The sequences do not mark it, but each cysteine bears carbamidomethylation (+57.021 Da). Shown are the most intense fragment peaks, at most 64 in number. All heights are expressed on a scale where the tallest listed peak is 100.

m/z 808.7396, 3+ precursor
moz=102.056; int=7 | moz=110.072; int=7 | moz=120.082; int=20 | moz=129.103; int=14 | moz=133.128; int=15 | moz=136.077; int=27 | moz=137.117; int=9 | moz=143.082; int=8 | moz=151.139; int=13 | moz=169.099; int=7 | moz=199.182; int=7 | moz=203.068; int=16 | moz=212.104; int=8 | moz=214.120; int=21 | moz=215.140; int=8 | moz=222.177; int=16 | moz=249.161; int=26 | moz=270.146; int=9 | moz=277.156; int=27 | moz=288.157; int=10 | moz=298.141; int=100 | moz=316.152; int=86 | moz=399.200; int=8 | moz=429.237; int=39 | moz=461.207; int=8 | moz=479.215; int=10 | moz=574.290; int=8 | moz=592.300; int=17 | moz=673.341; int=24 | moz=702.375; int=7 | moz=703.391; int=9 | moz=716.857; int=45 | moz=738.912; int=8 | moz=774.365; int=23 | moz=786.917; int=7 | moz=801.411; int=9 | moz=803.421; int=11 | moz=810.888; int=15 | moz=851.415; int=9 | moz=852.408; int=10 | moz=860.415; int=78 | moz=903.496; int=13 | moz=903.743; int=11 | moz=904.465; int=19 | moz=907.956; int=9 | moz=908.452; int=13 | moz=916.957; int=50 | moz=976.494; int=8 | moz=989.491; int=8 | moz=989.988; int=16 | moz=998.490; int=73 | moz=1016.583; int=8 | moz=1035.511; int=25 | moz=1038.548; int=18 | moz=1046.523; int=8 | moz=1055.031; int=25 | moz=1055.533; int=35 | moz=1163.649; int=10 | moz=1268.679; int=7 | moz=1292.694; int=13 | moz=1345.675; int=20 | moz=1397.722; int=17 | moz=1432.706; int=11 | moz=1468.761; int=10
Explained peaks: 399.200 [y3 +HDK], 702.375 [y5 +FR], 803.421 [y6 +T], 904.465 [y7 +T], 1035.511 [y8 +M], 1345.675 [y11 +PNV], 673.341 [y11^2+], 1432.706 [y12 +S], 716.857 [y12^2+], 774.365 [y13^2+ +D], 860.415 [y15^2+ +TA], 916.957 [y16^2+ +L], 998.490 [y17^2+ +Y], 1055.031 [y18^2+ +I], 203.068 [b2 +DS], 316.152 [b3 +I], 429.237 [b4 +I], 592.300 [b5 +Y], 129.103 [y1-H2O], 851.415 [y15-H2O^2+], 907.956 [y16-H2O^2+], 908.452 [y16-NH3^2+], 989.491 [y17-H2O^2+], 1046.523 [y18-NH3^2+], 298.141 [b3-H2O], 574.290 [b5-H2O], 288.157 [a3], 212.104 [internal PN], 214.120 [internal NV], 215.140 [internal LT], 249.161 [internal IY-CO], 277.156 [internal IY], 110.072 [immonium H], 120.082 [immonium F], 136.077 [immonium Y], 989.988 [y17-H2O^2+ isotope], 1055.533 [y18^2+ isotope]
Best candidate: DSIIYLTADSPNVMTTFRHDK
Certainty: near certain, 99%
Error: +7.4 ppm; Explained intensity: 77%; Cleavages seen: 13 of 20; Protein match: tRNA methyltransferase 10 homolog C (TRMT10C, Q7L0Y3); Residues: 285-305; Precursor neutral mass: 2423.197 Da; Order not fixed by the main ion series: D1-S2, T7-A8, P11-V13, F17-R18, H19-K21

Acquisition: Biological source: Homo sapiens. Conditions of this sample: extract: whole proteome; method: triplex SILAC (light/medium/heavy), basic reversed-phase fractionation, Q Exactive; silac mix: light DMSO, medium lenalidomide 1 uM, heavy lenalidomide 10 uM; fraction: 15. For digestion, trypsin was used. Fragmentation method: HCD.